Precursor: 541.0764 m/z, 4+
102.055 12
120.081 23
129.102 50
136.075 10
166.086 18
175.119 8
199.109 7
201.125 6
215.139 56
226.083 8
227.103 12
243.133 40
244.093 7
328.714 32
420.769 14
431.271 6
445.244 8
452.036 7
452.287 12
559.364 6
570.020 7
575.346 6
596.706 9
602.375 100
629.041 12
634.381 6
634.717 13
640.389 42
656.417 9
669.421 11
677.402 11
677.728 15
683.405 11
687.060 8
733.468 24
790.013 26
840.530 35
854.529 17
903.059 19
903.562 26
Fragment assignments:
y1 +R: 175.119
y3 +QK: 431.271
y4 +K: 559.364
y5 +P: 656.417
y5 2+: 328.714
y11 2+: 669.421
y12 2+ +K: 733.468
y13 2+ +I: 790.013
y14 2+ +E: 854.529
y14 3+: 570.020
y15 2+ +P: 903.059
y15 3+: 602.375
y15 4+: 452.036
y16 3+ +N: 640.389
y17 3+ +E: 683.405
b2 +LE: 243.133
a2: 215.139
int. PE-CO: 199.109
int. EN-H2O: 226.083
int. PE: 227.103
int. EN: 244.093
imm. E: 102.055
y15 4+ 13C: 452.287
y15 2+ 13C: 903.562
Possible peptides: {"LENPEIKIRILGEPKQKR": 0.99}
Mods: none
Molecular formula: C96H169N29O27
Theoretical neutral mass: 2160.2743 Da
From protein: Protein-glutamine gamma-glutamyltransferase 2 (TGM2, P21980)
Residues: 584-601
Protein's organism: Homo sapiens
Observed mass: 2160.276 Da

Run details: The specimen is from Homo sapiens. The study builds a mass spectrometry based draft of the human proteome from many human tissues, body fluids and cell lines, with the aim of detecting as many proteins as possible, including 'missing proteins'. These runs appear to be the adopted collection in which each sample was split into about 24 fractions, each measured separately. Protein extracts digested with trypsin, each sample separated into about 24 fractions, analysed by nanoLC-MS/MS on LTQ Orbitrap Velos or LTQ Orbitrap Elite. Fragmented using HCD.